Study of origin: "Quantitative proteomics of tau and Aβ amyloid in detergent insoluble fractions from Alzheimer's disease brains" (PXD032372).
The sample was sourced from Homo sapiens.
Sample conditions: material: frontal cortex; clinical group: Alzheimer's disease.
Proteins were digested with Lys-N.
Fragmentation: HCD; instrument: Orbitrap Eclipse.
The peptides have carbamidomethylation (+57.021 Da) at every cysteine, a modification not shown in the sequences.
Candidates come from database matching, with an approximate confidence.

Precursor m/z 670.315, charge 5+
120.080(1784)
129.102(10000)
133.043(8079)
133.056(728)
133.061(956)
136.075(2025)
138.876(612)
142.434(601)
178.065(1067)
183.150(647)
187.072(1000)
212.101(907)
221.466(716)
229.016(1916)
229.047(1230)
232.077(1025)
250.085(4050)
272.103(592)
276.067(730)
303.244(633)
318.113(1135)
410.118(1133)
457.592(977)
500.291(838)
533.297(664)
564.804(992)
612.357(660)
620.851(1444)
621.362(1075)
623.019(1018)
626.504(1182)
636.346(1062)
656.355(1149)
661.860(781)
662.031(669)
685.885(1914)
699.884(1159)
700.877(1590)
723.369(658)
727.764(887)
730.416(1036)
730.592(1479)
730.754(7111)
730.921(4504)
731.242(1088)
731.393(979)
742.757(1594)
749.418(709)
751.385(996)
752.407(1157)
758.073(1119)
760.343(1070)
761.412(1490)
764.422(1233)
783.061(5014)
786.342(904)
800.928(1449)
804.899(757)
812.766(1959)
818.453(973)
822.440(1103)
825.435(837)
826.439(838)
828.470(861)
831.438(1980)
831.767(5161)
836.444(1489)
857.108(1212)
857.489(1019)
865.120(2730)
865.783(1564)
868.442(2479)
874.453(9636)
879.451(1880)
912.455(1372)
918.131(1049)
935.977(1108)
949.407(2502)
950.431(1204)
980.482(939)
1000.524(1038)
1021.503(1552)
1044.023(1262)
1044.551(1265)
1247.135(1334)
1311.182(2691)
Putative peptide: KSLHTLFGDKLCTVATLRETYGEMADCCA
Probability correct: 90%
Not ruled out: none close
Explained intensity: 32% | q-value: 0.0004 | Source protein: Albumin (ALB, P02768) | Taxon: Homo sapiens | Measured neutral mass: 3346.539 Da | Residues the ladder does not order: K1-L11, T16-T20, Y21-G22, A25-D26, C28-A29
Assigned peaks: 120.080 = F immonium | 133.043 = C(cam) immonium | 136.075 = Y immonium | 250.085 = y2 | 318.113 = GEM internal | 410.118 = y3 | 620.851 = b11++ | 700.877 = b12++ | 751.385 = b13++ | 758.073 = b20+++ | 800.928 = b14++ | 831.438 = b22+++ | 831.767 = b22+++ isotope | 836.444 = b15++ | 874.453 = b23+++ | 918.131 = b24+++ | 1311.182 = b23++